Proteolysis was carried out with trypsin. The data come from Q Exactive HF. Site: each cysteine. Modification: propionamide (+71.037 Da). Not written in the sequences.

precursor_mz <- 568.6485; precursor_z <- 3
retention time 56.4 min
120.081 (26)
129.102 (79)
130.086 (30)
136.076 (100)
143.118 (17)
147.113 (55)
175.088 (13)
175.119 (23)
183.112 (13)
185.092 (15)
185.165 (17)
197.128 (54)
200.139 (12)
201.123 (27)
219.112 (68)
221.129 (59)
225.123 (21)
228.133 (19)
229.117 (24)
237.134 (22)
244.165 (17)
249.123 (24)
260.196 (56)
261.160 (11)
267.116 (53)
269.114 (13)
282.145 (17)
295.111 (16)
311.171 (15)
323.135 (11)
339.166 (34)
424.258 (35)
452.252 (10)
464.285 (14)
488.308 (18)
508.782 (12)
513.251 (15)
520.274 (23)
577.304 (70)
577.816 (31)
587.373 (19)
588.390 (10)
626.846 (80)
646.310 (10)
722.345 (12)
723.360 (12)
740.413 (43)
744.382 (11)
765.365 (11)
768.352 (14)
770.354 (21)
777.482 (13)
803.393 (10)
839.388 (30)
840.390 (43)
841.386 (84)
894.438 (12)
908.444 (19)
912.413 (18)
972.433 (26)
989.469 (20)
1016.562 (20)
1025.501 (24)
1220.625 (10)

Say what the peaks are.
- y1 +K, 147.113
- y2 +I, 260.196
- y4 +VE, 488.308
- y5 +V, 587.373
- y9, 1016.562
- y9^2, 508.782
- y11^2 +VH, 626.846
- y14^2 +GGI, 740.413
- b2 +(-17.03)-QL, 225.123
- b3 +G, 282.145
- b4 +G, 339.166
- b5 +I, 452.252
- b10, 989.469
- y1-H2O, 129.102
- y1-NH3, 130.086
- b10-NH3, 972.433
- a2, 197.128
- a4, 311.171
- a5, 424.258
- int(LGG), 228.133

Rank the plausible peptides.
* (-17.03)-QLGGIVHDGEKVVEIK [confident, 99%]

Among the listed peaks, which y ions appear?
y1, y2, y4, y5, y9, y11 and y14.

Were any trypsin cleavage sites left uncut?
The sequence shows 1: after K11.

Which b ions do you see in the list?
b2, b3, b4, b5 and b10.

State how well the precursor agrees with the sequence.
The mass error is -1.0 ppm, as the calculated m/z is 568.6491.